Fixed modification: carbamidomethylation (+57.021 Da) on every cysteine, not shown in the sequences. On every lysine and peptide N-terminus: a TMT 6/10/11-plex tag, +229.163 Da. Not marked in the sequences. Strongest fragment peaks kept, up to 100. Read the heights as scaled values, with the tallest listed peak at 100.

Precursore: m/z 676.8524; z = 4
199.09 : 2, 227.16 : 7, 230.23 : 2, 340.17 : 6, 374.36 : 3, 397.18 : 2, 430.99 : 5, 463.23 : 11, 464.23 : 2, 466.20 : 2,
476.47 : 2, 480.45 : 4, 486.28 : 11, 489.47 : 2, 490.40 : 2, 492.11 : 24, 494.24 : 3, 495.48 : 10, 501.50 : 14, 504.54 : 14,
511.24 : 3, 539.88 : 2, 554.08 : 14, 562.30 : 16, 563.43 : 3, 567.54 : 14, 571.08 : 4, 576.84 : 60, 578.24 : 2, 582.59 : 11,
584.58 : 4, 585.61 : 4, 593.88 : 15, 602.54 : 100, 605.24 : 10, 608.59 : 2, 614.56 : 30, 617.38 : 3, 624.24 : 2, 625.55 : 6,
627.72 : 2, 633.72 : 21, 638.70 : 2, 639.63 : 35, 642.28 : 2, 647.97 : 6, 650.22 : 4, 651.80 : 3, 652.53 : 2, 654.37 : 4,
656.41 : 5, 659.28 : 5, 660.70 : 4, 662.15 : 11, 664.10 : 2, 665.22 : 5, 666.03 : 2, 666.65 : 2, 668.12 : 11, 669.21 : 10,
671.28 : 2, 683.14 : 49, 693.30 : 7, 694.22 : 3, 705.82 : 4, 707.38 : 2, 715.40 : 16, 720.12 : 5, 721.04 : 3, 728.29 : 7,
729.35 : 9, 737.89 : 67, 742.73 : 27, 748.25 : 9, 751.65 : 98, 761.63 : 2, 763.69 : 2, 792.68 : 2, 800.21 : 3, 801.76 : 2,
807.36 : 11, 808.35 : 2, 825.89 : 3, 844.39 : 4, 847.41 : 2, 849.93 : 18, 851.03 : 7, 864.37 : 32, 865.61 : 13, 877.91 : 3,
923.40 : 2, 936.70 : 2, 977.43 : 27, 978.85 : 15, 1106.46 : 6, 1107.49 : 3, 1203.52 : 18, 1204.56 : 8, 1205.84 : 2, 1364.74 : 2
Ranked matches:
1) CKIFVGNSHPELGNMVCQR	0.99
Mods: only the fixed ones
Monoisotopic mass: 2703.3813 Da
Intensity explained: 59%
Cleavages seen: 13 of 18
Taxon: Saccharomyces cerevisiae
Neutral mass: 2703.380 Da
Fragment matches: 463.23 = y3 +CQR, 562.30 = y4 +V, 693.30 = y5 +M, 807.36 = y6 +N, 864.37 = y7 +G, 977.43 = y8 +L, 1106.46 = y9 +E, 1203.52 = y10 +P, 602.54 = y10 2+, 374.36 = b2 2+ +CK, 504.54 = b4 2+ +IF, 582.59 = b6 2+ +VG, 639.63 = b7 2+ +N, 1364.74 = b8 +S, 683.14 = b8 2+, 751.65 = b9 2+ +H, 501.50 = b9 3+, 576.84 = b11 3+ +PE, 614.56 = b12 3+ +L, 633.72 = b13 3+ +G, 715.40 = b15 3+ +NM, 748.25 = b16 3+ +V, 729.35 = b2-H2O, 554.08 = y9 2+ or b5 2+, 464.23 = y3 iso1, 563.43 = y4 iso1, 694.22 = y5 iso1, 808.35 = y6 iso1, 1107.49 = y9 iso1, 1204.56 = y10 iso1

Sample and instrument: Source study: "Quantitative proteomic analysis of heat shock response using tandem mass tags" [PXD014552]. The sample was obtained from Saccharomyces cerevisiae. Experimental condition: run type: fraction series; method: TMT 2-plex, multinotch SPS-MS3, Orbitrap Fusion; fraction: super-fraction 2. Low-resolution MS/MS; allow 0.5 m/z on fragment masses.